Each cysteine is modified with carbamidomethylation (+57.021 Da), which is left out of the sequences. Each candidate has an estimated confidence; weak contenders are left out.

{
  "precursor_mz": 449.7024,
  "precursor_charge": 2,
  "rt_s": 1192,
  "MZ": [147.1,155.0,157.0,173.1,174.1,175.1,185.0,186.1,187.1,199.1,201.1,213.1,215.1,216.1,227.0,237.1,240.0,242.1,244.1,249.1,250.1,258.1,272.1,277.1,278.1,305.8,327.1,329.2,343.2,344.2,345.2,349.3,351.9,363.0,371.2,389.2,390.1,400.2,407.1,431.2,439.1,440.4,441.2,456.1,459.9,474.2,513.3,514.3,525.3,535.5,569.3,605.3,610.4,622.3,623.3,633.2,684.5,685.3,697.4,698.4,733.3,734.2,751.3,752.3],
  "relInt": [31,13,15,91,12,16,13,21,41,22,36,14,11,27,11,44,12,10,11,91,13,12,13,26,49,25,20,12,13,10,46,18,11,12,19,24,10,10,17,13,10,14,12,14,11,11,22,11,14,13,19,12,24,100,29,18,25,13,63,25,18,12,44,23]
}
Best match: FESQEMK
Certainty: high, 99%
Modified residues: none
Calculated mass: 897.3902 Da
Error: +0.0 ppm
Share of listed intensity explained: 28%
Backbone bonds with an ion: 5 of 6
Neutral mass: 897.390 Da
Peaks accounted for:
y1: 147.1
a2: 249.1
b2: 277.1
y2: 278.1
y3: 407.1
y5-NH3: 605.3
y5: 622.3
y5 M+1: 623.3
y6-H2O: 733.3
y6: 751.3

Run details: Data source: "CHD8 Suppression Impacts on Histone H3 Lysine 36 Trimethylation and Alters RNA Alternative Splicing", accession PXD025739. The sample comes from Homo sapiens. The sample: strain: iPSC-derived neural progenitor line GM8330-8; material: nuclear fraction; treatment: CHD8 immunoprecipitation (antibody NB100-60417, N-terminal); extract: co-immunoprecipitate, in-gel trypsin digest. The proteins underwent trypsin digestion. Recorded with HCD fragmentation (instrument: Orbitrap Fusion). Fragment m/z values are accurate only to about 0.5.